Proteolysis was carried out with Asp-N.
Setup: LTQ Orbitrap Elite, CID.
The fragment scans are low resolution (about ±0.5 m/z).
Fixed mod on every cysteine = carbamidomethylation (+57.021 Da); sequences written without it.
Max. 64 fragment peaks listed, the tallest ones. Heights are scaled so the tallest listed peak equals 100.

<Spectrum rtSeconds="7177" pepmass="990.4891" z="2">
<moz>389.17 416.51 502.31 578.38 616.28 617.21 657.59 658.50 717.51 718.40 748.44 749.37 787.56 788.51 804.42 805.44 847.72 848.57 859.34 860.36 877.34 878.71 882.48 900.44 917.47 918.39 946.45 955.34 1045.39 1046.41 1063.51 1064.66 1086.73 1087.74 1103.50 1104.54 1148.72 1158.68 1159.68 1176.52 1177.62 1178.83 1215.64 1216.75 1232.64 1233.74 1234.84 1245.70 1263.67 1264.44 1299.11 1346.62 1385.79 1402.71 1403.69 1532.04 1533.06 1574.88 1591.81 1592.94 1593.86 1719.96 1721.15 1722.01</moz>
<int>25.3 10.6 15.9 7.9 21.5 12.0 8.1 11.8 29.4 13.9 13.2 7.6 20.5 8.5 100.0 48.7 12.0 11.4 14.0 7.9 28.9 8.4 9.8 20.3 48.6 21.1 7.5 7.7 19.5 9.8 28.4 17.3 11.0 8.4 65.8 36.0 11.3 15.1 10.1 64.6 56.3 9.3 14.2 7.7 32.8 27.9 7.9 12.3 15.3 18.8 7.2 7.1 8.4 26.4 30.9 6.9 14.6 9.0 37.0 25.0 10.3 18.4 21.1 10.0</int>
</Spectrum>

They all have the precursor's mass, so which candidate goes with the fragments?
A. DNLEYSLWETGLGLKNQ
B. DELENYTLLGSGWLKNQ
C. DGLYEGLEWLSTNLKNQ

Choice C (DGLYEGLEWLSTNLKNQ).

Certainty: firm
Peak identities: y7 = 804.42; y9 = 1103.50; b10 = 1176.52; b10 iso1 = 1177.62; y7 iso1 = 805.44; y8 = 917.47; b14 = 1591.81; y9 iso1 = 1104.54; y10 = 1232.64; y6 = 717.51; b8 = 877.34; b9 = 1063.51; y10 iso1 = 1233.74; y12 = 1402.71; y3 = 389.17; b14 iso1 = 1592.94; y5 = 616.28; y8 iso1 = 918.39; b15 iso1 = 1721.15; y8-NH3 = 900.44; b9-H2O = 1045.39; b15 = 1719.96; b9 iso1 = 1064.66; y4 = 502.31; b11 = 1263.67; y10-NH3 = 1215.64; b8-H2O = 859.34; y6 iso1 = 718.40; b7 = 748.44; b9-H2O iso1 = 1046.41; b8-H2O iso1 = 860.36; b5 = 578.38; y10-NH3 iso1 = 1216.75; b7 iso1 = 749.37; b12-H2O = 1346.62